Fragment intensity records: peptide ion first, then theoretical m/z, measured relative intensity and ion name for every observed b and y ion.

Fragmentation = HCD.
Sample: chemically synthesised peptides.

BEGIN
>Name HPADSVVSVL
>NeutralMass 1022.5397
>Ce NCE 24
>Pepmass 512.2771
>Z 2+
132.102 <377> = y1
231.170 <355> = y2
235.119 <89> = b2
304.145 <67> = b6++
318.202 <133> = y3
353.680 <200> = b7++
397.196 <488> = b8++
417.271 <44> = y4
446.730 <44> = b9++
508.215 <67> = b5
607.283 <533> = b6
706.352 <666> = b7
793.384 <999> = b8
892.452 <400> = b9
END

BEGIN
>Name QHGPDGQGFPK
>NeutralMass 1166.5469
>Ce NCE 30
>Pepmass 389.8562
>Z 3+
147.113 <200> = y1
244.166 <999> = y2
266.125 <70> = b2
323.146 <120> = b3
391.234 <70> = y3
448.255 <310> = y4
535.226 <10> = b5
576.314 <20> = y5
592.247 <100> = b6
633.336 <60> = y6
777.327 <40> = b8
END

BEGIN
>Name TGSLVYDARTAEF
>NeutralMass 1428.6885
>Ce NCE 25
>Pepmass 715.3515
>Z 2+
159.076 <70> = b2
166.086 <80> = y1
246.108 <250> = b3
295.129 <40> = y2
359.193 <330> = b4
458.261 <290> = b5
467.214 <20> = y4
532.772 <10> = b10++
536.259 <10> = y9++
568.291 <20> = b11++
621.324 <30> = b6
623.315 <60> = y5
632.812 <80> = b12++
694.352 <230> = y6
736.351 <20> = b7
809.379 <260> = y7
963.489 <40> = b9
972.442 <999> = y8
1064.537 <20> = b10
1071.510 <370> = y9
1135.574 <70> = b11
1184.595 <50> = y10
1264.617 <30> = b12
1271.627 <20> = y11
END

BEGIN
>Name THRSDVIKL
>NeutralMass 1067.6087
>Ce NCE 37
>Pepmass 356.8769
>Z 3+
132.102 <170> = y1
198.111 <20> = b3++
239.114 <110> = b2
241.627 <20> = b4++
260.197 <120> = y2
299.141 <480> = b5++
348.675 <20> = b6++
395.215 <40> = b3
482.247 <20> = b4
597.274 <999> = b5
696.342 <170> = b6
809.426 <10> = b7
END

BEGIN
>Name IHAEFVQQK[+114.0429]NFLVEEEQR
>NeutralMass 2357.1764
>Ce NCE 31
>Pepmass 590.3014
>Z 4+
175.119 <290> = y1
226.119 <60> = b4++
251.150 <220> = b2
303.178 <110> = y2
322.187 <100> = b3
432.220 <240> = y3
451.230 <110> = b4
486.249 <80> = b11+++
561.263 <420> = y4
598.298 <470> = b5
655.336 <110> = b10++
690.305 <999> = y5
697.367 <360> = b6
703.357 <80> = y10++
728.870 <330> = b11++
785.412 <140> = b12++
789.374 <719> = y6
825.425 <200> = b7
902.458 <160> = y7
953.484 <160> = b8
1092.540 <100> = b17++
END

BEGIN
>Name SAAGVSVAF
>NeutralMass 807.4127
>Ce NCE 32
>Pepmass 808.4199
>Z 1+
159.076 <159> = b2
166.086 <116> = y1
230.114 <261> = b3
237.123 <376> = y2
287.135 <999> = b4
386.203 <521> = b5
473.235 <261> = b6
572.304 <101> = b7
END

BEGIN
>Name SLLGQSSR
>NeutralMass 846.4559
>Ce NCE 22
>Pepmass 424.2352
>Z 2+
175.119 <20> = y1
201.123 <549> = b2
239.124 <20> = y4++
262.151 <20> = y2
314.207 <110> = b3
324.177 <330> = y6++
349.183 <80> = y3
371.229 <20> = b4
380.719 <40> = y7++
477.242 <80> = y4
534.263 <699> = y5
647.347 <999> = y6
END

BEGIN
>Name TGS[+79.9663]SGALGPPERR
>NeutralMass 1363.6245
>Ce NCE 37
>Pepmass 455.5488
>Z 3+
159.076 <250> = b2
166.114 <180> = y2++
175.119 <859> = y1
327.688 <440> = y5++
331.220 <350> = y2
356.198 <719> = y6++
412.741 <589> = y7++
448.259 <450> = y8++
476.770 <999> = y9++
520.286 <450> = y10++
557.315 <130> = y4
654.368 <190> = y5
711.390 <230> = y6
824.474 <110> = y7
END

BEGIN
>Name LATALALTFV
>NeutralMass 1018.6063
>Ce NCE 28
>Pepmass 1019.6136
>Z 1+
185.128 <50> = b2
265.155 <60> = y2
286.176 <180> = b3
357.213 <410> = b4
366.202 <50> = y3
470.297 <519> = b5
479.286 <30> = y4
541.334 <999> = b6
550.324 <20> = y5
654.419 <270> = b7
663.408 <20> = y6
755.466 <200> = b8
902.535 <40> = b9
END

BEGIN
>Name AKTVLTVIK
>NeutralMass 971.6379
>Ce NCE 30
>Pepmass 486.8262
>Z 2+
147.113 <130> = y1
200.139 <400> = b2
260.197 <110> = y2
301.187 <70> = b3
359.265 <50> = y3
400.255 <20> = b4
451.308 <140> = y8++
460.313 <100> = y4
513.340 <20> = b5
573.397 <150> = y5
614.387 <20> = b6
672.465 <220> = y6
713.456 <40> = b7
773.513 <999> = y7
826.540 <10> = b8
901.608 <20> = y8
END

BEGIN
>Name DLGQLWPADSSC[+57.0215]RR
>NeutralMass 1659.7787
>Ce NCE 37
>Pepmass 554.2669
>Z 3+
175.119 <410> = y1
229.118 <340> = b2
286.140 <50> = b3
333.161 <360> = y5++
390.674 <40> = y6++
414.198 <50> = b4
426.193 <40> = y7++
474.719 <999> = y8++
527.282 <30> = b5
567.759 <579> = y9++
624.301 <380> = y10++
665.315 <160> = y5
688.330 <50> = y11++
716.841 <529> = y12++
948.432 <120> = y8
END

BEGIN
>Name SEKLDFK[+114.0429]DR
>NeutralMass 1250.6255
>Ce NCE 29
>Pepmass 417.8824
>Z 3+
175.119 <519> = y1
217.082 <230> = b2
266.646 <20> = y3++
287.148 <70> = b5++
290.146 <999> = y2
340.180 <130> = y4++
345.177 <70> = b3
360.682 <20> = b6++
454.235 <20> = y6++
458.261 <220> = b4
481.751 <50> = b7++
518.283 <390> = y7++
532.284 <460> = y3
539.264 <20> = b8++
573.288 <629> = b5
582.804 <50> = y8++
679.352 <220> = y4
720.356 <90> = b6
794.379 <300> = y5
907.463 <200> = y6
END

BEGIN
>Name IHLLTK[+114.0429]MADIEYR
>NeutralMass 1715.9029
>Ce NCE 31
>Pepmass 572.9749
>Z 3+
175.119 <110> = y1
251.150 <709> = b2
290.658 <20> = y4++
338.182 <300> = y2
364.234 <410> = b3
383.690 <20> = y6++
410.756 <100> = b6++
449.210 <40> = y7++
467.225 <330> = y3
476.276 <50> = b7++
477.318 <150> = b4
511.794 <20> = b8++
569.308 <40> = b9++
570.279 <90> = y8++
578.366 <120> = b5
580.309 <500> = y4
620.803 <170> = y9++
695.336 <959> = y5
733.887 <110> = y11++
766.373 <999> = y6
802.417 <70> = y12++
820.504 <100> = b6
897.413 <539> = y7
1139.551 <30> = y8
1240.599 <40> = y9
END